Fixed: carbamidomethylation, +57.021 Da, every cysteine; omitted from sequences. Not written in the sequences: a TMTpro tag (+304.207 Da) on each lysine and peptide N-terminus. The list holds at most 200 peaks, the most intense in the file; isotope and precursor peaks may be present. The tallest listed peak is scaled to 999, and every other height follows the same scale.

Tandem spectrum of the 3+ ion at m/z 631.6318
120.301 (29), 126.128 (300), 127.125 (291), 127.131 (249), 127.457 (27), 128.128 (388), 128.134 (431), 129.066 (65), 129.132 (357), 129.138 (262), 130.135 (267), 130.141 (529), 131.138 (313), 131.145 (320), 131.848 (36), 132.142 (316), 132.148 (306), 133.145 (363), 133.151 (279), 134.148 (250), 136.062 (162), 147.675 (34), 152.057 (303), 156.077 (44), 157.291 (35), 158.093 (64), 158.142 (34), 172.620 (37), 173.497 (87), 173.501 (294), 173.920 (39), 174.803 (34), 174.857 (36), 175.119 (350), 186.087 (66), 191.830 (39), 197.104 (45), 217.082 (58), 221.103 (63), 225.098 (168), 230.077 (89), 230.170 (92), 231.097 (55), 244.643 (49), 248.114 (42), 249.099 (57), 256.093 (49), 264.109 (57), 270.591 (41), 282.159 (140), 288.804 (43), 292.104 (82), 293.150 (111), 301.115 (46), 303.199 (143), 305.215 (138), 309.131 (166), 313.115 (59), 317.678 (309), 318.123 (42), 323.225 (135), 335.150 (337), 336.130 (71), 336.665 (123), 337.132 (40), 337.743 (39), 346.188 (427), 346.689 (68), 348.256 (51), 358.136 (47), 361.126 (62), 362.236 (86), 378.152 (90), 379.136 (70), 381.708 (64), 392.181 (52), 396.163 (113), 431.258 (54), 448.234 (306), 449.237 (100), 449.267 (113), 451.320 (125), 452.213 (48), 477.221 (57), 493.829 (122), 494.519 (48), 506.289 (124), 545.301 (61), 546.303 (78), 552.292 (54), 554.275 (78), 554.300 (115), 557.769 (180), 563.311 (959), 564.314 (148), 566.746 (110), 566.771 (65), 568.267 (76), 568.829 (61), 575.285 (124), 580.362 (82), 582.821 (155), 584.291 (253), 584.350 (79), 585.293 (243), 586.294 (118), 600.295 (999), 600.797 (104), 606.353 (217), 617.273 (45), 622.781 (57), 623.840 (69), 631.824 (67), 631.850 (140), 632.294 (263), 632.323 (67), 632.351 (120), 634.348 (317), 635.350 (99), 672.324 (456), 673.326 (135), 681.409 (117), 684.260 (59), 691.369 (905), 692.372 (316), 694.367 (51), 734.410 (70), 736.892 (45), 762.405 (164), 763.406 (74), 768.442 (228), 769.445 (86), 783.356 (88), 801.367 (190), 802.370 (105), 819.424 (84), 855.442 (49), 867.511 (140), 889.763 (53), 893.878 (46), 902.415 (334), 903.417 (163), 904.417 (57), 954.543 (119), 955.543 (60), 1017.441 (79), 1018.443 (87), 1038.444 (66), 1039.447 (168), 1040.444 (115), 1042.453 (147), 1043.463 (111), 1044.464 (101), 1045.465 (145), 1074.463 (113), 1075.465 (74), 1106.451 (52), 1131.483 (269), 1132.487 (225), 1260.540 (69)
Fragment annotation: 126.128 reporter, 127.125 reporter, 127.131 reporter, 128.128 reporter, 128.134 reporter, 129.132 reporter, 129.138 reporter, 130.135 reporter, 130.141 reporter, 131.138 reporter, 131.145 reporter, 132.142 reporter, 132.148 reporter, 133.145 reporter, 133.151 reporter, 134.148 reporter, 158.093 y1-NH3, 175.119 y1, 186.087 internal-GGA, 230.077 internal-GGD, 293.150 y4 2+, 301.115 internal-AGGD, 305.215 whole tag, 318.123 y2-NH3, 335.150 y2, 336.665 y5 2+, 362.236 b1, 392.181 y6-H2O 2+, 431.258 b2-H2O, 448.234 y3, 449.237 y3 isotope, 449.267 b2, 506.289 b3, 545.301 b4-H2O, 563.311 b4, 564.314 b4 isotope, 568.267 y4-NH3, 606.353 a5, 634.348 b5, 635.350 b5 isotope, 672.324 y5, 673.326 y5 isotope, 691.369 b6, 692.372 b6 isotope, 734.410 a7, 762.405 b7, 763.406 b7 isotope, 783.356 y6-H2O, 801.367 y6, 802.370 y6 isotope, 819.424 b8, 902.415 y7, 903.417 y7 isotope, 904.417 y7 2nd isotope, 1017.441 y8, 1018.443 y8 isotope, 1074.463 y9, 1075.465 y9 isotope, 1131.483 y10, 1132.487 y10 isotope
Top hit: GSGGAGAGGDTESHLCR, 0.99
Mods: only the fixed ones | Elemental formula: C68[13C]7H122N24[15N]2O29S | Matched intensity: 56% | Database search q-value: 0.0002 | Measured neutral mass: 1891.874 Da | Stretches of unproven order: none

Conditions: Sample organism: Rattus norvegicus. Experimental condition: material: whole brain. Peptides were generated by digestion with trypsin. Data were collected with HCD fragmentation on Orbitrap Fusion.